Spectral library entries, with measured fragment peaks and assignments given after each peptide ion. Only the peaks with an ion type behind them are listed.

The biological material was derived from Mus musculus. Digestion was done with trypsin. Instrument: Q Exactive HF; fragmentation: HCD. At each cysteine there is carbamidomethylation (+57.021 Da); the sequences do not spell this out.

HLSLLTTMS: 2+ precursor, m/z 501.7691
199.180:22 "int LL-CO"
201.124:15 "int LS"
205.101:24 "int TM-CO"
219.080:32 "y2-H2O"
223.156:36 "a2"
227.176:10 "int LL"
233.096:16 "int TM"
237.091:57 "y2"
251.151:90 "b2"
320.128:17 "y3-H2O"
320.173:8 "b3-H2O"
324.198:37 "b6-H2O^2"
338.183:26 "b3"
374.721:29 "b7-H2O^2"
433.256:38 "b4-H2O"
451.267:100 "b4"
536.356:26 "a5"
546.341:17 "b5-H2O"
564.352:91 "b5"
647.388:97 "b6-H2O"
665.399:21 "b6"
748.435:68 "b7-H2O"
766.450:34 "b7"
Confidence: almost certain, 99%

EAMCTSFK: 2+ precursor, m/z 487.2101
147.113:27 "y1"
173.092:25 "a2"
183.077:21 "b2-H2O"
201.087:12 "b2"
234.091:2 "int CT-CO"
244.076:2 "int CT-H2O"
262.086:5 "int CT"
264.084:3 "int MC-CO"
276.171:5 "y2-H2O"
292.078:7 "int MC"
294.181:29 "y2"
314.117:28 "b3-H2O"
321.650:6 "y5^2"
331.108:9 "int CTS-H2O"
349.118:4 "int CTS"
363.203:3 "y3-H2O"
381.213:34 "y3"
387.170:10 "y6^2"
393.126:3 "int MCT"
464.250:5 "y4-H2O"
474.146:2 "b4-H2O"
482.261:58 "y4"
624.281:7 "y5-H2O"
625.265:8 "y5-NH3"
642.292:100 "y5"
755.325:2 "y6-H2O"
773.333:44 "y6"
844.370:7 "y7"
Confidence: almost certain, 99%